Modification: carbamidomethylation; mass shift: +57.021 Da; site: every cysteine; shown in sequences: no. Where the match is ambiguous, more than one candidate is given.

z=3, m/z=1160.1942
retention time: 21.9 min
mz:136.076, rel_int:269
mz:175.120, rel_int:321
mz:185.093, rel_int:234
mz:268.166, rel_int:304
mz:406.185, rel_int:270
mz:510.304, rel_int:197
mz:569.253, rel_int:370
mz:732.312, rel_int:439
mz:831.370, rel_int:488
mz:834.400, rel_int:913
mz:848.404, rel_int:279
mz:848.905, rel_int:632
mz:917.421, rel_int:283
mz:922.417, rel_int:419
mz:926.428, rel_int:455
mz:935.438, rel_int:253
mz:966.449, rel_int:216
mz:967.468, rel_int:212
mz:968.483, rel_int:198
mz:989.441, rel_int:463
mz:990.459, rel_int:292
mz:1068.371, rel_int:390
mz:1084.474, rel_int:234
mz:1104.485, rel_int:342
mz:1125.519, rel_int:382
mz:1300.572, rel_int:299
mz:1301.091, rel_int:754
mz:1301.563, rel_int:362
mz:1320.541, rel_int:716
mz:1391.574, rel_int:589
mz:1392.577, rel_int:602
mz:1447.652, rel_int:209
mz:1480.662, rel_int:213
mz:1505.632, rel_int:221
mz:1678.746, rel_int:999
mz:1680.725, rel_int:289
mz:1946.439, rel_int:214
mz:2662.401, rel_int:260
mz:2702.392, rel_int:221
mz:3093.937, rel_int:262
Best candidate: ATMTVDKSSSTAYMELARLTSEDSAVYYCAR as its M+1 isotope (prob. 90%)
Elemental formula: C146H233N39O53S3 | Monoisotopic mass: 3476.5898 Da | Explained intensity: 32% | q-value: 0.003 | Measured neutral mass: 3477.561 Da (M+1 peak) | Order not shown by the fragments: A1-S8, S9-T20, S21-E22, S24-A25, C29-A30
Marked peaks: b8 (834.400), y11 (1320.541), y6 (831.370), y8 (989.441), y5 (732.312), y4 (569.253), y9 (1104.485), y1 (175.120), b10-H2O (990.459), y3 (406.185), Imm-Y (136.076)

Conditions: Cleavage enzyme: trypsin. Measured on Q Exactive HF (HCD).